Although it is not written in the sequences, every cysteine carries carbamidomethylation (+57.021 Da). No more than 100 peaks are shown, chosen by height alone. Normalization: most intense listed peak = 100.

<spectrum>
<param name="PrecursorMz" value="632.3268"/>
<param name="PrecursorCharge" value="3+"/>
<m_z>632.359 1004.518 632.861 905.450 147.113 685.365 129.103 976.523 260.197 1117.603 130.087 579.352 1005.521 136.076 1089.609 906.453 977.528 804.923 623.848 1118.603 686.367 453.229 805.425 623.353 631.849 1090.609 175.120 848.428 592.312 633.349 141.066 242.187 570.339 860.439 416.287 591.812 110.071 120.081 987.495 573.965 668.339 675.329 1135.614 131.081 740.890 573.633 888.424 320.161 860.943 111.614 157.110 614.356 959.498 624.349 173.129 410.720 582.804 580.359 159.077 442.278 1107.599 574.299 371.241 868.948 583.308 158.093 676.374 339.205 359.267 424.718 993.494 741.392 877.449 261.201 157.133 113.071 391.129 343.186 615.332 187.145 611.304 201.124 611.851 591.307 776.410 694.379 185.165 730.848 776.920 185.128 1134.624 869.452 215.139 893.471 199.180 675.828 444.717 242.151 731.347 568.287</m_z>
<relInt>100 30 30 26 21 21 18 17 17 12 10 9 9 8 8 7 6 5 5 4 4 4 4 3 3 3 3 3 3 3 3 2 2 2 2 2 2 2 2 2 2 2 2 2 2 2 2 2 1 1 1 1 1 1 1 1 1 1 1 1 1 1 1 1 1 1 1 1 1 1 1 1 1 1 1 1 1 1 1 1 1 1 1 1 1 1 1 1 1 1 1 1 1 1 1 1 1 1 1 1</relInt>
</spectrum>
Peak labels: y1+ (147.113); y1-H2O+ (129.103); y2+ (260.197); y1-NH3+ (130.087); y14++ (804.923); y14++ M+1 (805.425); b2-H2O+ (141.066); y2-H2O+ (242.187); y15-NH3++ (860.439); immonium H (110.071); a2+ (131.081); y12++ (740.890); y15-NH3++ M+1 (860.943); b2+ (159.077); y15++ (868.948); y11++ (676.374); y8-NH3+ (993.494); y12++ M+1 (741.392); y2+ M+1 (261.201); y10++ (611.851); y13++ (776.410); y15++ M+1 (869.452)
Leading candidate: GTQGAEEVLRAHEEQLK
Probability: 99%
Mods: none | Elemental formula: C79H131N25O29 | Matched intensity: 20% | Cleavages seen: 8 of 16 | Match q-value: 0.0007 | Protein: Plectin (PLEC, Q15149) | Residues: 1234-1250 | Taxon: Homo sapiens | Order not fixed by the main ion series: G1-T2, V8-Q15

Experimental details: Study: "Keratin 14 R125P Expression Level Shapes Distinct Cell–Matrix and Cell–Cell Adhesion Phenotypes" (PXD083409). Organism: Homo sapiens. Sample conditions: material: integrin adhesion complexes from keratinocytes; time: 72 h culture; extract: DTBP-crosslinked integrin adhesion complex isolation, in-gel trypsin digestion. Protease used: trypsin. Measurements were performed with Q Exactive HF as the instrument.